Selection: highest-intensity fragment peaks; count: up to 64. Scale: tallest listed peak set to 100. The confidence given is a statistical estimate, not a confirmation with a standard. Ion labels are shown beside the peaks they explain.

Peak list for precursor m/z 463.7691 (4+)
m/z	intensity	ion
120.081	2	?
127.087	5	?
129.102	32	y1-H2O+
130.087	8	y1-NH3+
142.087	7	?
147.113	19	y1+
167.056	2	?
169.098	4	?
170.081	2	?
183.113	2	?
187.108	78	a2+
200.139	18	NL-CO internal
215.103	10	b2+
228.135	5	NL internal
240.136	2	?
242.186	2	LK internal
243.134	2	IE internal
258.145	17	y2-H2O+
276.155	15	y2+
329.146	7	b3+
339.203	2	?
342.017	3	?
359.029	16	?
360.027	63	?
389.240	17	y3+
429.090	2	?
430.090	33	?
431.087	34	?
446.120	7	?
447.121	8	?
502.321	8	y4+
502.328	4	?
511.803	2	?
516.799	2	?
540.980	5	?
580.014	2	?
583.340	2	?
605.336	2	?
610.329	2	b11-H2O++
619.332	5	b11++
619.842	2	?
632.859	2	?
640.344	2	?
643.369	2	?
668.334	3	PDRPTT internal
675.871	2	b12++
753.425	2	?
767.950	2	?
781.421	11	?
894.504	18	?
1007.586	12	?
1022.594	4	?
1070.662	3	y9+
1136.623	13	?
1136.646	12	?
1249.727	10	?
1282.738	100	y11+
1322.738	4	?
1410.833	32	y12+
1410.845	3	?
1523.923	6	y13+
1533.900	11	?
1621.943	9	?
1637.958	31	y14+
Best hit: DVNLKPDRPTTLLIEK
Estimated probability: 99%
Not ruled out: none
Elemental formula: C82H142N22O26
Explained intensity: 56%
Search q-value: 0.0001
Protein's organism: Trichoplusia ni

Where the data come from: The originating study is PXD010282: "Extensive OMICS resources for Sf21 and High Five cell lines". Species listed for the study: Spodoptera frugiperda and Trichoplusia ni. Sample details: strain: High Five; material: cells; extract: tryptic peptides, high pH reversed-phase prefractionated; method: MaxQuant Andromeda peak list, HCD FTMS. Proteolytic enzyme: trypsin. Where isotope peaks gave a fragment's charge, it was converted to its singly charged m/z.